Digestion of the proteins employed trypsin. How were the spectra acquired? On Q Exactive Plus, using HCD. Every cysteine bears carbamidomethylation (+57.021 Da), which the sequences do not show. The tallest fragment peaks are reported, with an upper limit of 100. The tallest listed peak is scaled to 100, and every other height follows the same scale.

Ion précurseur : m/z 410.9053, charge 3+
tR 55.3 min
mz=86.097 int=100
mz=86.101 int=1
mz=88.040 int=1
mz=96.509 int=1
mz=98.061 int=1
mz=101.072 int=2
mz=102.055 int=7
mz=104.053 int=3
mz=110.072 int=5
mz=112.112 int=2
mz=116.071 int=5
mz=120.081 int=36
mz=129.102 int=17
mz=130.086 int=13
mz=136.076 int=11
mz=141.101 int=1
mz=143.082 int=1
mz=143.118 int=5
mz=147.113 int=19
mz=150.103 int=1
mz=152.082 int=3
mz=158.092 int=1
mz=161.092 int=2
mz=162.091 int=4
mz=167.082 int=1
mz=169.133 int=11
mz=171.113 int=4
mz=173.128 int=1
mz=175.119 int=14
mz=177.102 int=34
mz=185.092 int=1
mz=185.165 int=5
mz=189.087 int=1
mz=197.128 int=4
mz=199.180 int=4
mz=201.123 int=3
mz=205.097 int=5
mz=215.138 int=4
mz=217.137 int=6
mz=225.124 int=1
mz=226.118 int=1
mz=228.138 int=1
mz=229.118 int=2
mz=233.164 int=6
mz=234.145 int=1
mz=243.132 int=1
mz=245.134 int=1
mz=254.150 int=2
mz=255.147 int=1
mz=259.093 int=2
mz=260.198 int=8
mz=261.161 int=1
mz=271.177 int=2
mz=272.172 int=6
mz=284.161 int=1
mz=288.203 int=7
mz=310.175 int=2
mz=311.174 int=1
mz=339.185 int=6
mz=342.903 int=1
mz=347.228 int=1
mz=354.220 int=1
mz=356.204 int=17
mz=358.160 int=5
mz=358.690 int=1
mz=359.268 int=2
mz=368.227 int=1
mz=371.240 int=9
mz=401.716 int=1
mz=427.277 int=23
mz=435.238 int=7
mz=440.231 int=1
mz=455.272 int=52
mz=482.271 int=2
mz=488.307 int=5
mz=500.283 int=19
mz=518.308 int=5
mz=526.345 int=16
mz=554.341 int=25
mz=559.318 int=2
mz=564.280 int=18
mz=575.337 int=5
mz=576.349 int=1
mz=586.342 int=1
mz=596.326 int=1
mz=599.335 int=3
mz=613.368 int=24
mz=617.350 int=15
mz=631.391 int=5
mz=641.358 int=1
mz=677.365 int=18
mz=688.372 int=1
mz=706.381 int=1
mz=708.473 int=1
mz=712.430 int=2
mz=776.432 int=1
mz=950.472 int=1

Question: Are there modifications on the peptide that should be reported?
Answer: Yes, record oxidation on M9.

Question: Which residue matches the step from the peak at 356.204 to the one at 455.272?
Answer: The gap equals 99.068 and corresponds to valine (V), which has a residue mass of 99.068.

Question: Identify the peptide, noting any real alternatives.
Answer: RAAGVVLEM[+15.9949]IR, confident

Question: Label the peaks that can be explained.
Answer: 175.119 y1, 288.203 y2, 435.238 y3, 564.280 y4, 677.365 y5, 339.185 y5 2+, 776.432 y6, 356.204 b4, 455.272 b5, 228.138 b5 2+, 554.341 b6, 158.092 y1-NH3, 271.177 y2-NH3, 371.240 y3-CH4SO, 500.283 y4-CH4SO, 613.368 y5-CH4SO, 712.430 y6-CH4SO, 427.277 a5, 526.345 a6, 86.097 imm. L/I, 102.055 imm. E, 104.053 imm. M

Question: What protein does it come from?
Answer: RuvB-like 2 (RUVBL2, Q9Y230), residues 54 to 64.

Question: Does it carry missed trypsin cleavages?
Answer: 1 missed, following R1.